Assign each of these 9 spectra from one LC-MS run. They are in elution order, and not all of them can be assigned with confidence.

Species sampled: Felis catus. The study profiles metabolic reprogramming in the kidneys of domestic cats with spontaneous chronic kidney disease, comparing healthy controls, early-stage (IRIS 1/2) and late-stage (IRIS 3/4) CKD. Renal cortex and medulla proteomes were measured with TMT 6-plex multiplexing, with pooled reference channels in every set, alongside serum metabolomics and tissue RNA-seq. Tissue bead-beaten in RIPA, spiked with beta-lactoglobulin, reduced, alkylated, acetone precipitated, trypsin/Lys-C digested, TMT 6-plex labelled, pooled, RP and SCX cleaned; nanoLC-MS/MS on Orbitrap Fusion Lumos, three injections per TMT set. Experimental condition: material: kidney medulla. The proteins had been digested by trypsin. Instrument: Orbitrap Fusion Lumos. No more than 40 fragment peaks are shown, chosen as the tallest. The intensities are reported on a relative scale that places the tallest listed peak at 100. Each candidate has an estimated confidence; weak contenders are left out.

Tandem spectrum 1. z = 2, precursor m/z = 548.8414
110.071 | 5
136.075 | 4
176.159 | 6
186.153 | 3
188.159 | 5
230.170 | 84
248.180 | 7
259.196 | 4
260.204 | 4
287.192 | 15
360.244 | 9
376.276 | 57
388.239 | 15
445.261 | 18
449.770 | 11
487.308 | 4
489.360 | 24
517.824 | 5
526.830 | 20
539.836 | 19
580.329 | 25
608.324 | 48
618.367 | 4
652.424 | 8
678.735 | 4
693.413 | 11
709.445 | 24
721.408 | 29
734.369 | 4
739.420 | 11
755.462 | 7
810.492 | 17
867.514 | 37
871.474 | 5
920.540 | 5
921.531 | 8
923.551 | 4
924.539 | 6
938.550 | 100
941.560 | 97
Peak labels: -
Candidates: no reliable match
Observed mass: 1095.668 Da

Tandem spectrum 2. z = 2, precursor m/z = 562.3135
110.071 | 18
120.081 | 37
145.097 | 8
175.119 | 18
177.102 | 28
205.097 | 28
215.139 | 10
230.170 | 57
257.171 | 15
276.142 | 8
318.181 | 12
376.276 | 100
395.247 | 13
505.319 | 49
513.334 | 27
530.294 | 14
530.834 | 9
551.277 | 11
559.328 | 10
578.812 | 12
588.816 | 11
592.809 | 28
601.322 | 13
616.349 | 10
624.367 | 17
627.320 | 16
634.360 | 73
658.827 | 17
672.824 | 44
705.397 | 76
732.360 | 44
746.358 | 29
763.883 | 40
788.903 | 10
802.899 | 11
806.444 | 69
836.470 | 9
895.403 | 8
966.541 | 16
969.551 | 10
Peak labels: -
Candidates: unknown
Observed mass: 1122.612 Da

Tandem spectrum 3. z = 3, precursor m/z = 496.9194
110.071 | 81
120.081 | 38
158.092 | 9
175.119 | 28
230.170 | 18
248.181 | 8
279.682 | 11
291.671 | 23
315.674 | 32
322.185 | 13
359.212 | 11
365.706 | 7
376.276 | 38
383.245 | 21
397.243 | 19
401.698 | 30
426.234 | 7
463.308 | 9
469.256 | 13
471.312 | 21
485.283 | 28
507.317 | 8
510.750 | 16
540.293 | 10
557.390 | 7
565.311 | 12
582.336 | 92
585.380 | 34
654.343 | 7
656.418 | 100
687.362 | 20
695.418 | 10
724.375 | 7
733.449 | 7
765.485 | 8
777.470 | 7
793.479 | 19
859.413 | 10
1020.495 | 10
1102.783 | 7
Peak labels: -
Candidates: none found
Observed mass: 1487.736 Da

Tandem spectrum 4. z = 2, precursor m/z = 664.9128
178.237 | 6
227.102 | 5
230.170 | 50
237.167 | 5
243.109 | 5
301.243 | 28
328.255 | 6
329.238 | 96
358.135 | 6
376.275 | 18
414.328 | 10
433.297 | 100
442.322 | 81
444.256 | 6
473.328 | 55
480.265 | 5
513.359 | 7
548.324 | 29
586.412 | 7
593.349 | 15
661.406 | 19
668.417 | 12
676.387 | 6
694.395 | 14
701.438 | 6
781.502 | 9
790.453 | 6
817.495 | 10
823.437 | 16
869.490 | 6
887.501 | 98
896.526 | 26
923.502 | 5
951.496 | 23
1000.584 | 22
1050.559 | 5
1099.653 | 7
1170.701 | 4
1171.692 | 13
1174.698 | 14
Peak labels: -
Candidates: none found
Observed mass: 1327.811 Da

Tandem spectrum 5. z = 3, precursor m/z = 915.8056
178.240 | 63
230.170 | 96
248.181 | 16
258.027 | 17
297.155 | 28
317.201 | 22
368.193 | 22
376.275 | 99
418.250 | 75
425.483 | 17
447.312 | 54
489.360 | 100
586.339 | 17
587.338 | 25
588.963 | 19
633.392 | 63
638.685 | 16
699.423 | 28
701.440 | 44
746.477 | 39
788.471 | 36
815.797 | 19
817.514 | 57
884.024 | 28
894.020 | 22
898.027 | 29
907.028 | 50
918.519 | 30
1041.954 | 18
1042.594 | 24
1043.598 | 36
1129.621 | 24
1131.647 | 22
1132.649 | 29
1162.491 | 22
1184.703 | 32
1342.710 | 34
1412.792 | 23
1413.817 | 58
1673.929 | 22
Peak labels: -
Candidates: no confident match
Observed mass: 2744.395 Da

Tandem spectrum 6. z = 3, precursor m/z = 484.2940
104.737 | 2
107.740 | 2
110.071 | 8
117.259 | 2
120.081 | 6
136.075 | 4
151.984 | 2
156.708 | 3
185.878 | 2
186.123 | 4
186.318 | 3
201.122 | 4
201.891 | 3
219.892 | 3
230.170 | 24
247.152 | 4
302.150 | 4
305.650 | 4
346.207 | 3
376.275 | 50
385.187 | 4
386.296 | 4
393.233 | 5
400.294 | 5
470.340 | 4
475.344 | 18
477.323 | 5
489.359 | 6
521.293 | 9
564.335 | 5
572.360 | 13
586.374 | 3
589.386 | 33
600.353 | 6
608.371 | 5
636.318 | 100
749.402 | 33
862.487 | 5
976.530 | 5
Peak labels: -
Candidates: none found
Observed mass: 1449.860 Da

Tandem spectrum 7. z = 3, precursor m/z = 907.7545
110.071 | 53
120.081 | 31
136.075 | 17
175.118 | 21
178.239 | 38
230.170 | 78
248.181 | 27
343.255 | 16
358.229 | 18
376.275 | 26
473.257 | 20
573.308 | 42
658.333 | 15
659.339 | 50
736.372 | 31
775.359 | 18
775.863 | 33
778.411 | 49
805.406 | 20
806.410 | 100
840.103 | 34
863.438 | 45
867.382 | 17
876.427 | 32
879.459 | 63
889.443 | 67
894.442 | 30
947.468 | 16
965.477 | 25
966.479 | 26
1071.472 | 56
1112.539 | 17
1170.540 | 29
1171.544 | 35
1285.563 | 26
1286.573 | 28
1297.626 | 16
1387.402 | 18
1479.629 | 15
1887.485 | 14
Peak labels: -
Candidates: no peptide assigned
Observed mass: 2720.242 Da
Some peaks fit a peptide that may have been co-isolated: [TMT6plex]-LDDYASAFQGHDVGFC[Carbamidomethyl]C[Carbamidomethyl]LGTTR, 3+, precursor 907.08. Ions: y1 175.118, b3 573.308, b4 736.372, y7 867.382, b6 894.442, b7 965.477, y9 1071.472, b8 1112.539, y10 1170.540, y11 1285.563, b10 1297.626

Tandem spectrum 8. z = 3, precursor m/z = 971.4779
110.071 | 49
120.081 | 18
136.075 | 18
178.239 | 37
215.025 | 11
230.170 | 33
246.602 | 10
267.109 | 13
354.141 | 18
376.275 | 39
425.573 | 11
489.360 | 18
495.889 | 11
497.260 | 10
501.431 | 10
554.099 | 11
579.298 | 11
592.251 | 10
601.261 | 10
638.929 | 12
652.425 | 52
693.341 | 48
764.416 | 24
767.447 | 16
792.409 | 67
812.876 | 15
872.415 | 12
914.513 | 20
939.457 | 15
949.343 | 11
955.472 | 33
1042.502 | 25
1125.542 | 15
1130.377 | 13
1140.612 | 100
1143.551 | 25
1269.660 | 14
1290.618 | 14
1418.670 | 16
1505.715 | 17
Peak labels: -
Candidates: unknown
Observed mass: 2911.412 Da

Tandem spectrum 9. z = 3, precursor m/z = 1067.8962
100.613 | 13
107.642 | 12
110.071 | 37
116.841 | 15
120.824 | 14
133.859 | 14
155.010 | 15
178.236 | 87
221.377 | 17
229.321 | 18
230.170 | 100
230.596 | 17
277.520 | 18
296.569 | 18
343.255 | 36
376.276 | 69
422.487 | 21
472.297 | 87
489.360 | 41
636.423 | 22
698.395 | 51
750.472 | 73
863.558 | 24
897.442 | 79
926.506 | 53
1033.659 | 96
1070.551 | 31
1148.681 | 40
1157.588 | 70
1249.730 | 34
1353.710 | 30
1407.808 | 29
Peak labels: -
Candidates: unknown
Observed mass: 3200.667 Da